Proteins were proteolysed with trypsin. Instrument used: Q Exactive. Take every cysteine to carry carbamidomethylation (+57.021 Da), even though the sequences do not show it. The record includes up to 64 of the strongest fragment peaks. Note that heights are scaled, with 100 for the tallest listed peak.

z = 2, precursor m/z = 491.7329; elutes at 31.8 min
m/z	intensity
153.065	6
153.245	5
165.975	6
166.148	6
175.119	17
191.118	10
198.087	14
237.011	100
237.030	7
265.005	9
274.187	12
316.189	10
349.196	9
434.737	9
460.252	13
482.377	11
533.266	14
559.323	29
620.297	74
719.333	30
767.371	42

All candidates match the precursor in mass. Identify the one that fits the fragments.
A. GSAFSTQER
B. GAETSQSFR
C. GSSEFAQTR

A. Matching b and y ions: 4 for A, 1 for B and 1 for C.

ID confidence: 99%
Assigned peaks: y1 (175.12); b3-18 (198.09); y4 (533.27); y5 (620.30); y6 (767.37)